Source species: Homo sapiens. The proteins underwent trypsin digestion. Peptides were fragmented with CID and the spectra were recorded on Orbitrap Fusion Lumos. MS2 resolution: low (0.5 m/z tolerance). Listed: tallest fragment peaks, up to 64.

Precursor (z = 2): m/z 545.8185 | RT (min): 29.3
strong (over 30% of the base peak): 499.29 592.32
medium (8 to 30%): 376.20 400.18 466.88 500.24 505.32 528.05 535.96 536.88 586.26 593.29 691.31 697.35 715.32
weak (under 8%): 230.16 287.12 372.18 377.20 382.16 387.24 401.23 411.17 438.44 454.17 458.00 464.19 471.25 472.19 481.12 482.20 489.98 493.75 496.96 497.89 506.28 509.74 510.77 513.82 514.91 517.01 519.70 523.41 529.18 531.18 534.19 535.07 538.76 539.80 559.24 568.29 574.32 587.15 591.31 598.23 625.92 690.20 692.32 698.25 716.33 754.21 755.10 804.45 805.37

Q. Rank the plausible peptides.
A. ASQLVSEK[+229.1629]
Match probability: 99%

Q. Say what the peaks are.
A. b3 (287.12), a4 (372.18), y1 (376.20), y1 13C (377.20), b4-H2O (382.16), b4 (400.18), b4 13C (401.23), y6++ (466.88), a5 (471.25), b5 (499.29), b5 13C (500.24), y2 (505.32), y2 13C (506.28), p-H2O++ (536.88), b6-H2O (568.29), y3-H2O (574.32), b6 (586.26), b6 13C (587.15), y3 (592.32), y3 13C (593.29), y4 (691.31), y4 13C (692.32), b7-H2O (697.35), b7 (715.32), b7 13C (716.33), y5 (804.45), y5 13C (805.37)

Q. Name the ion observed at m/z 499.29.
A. The peak at m/z 499.29 belongs to b5, i.e. the first 5 residues (ASQLV), charge 1+.

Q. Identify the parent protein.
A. Endophilin-A2 (SH3GL1, Q99961), residues 13 to 20.

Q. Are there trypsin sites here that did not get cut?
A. No missed cleavages.

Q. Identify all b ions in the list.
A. b3, b4, b5, b6 and b7.